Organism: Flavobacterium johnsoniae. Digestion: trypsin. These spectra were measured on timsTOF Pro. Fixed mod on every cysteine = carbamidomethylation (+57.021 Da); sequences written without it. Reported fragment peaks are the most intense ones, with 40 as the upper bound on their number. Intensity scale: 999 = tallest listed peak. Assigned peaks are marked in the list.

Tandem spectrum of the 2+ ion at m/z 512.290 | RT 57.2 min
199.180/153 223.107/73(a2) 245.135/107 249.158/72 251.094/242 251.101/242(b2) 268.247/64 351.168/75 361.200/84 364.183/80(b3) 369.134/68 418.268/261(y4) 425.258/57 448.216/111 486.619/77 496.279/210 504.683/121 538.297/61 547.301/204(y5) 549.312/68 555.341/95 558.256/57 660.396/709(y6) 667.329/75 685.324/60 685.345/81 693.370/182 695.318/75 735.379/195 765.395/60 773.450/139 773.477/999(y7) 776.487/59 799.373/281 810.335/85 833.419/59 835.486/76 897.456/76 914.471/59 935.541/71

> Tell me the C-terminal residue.
Lysine (K)

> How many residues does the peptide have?
9 residues.

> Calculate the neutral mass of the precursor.
Neutral mass: 1022.565 Da; formula: (m/z − 1.00728) × 2.

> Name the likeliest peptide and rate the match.
SYLIEITGK [99%]

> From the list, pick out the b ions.
b2 and b3.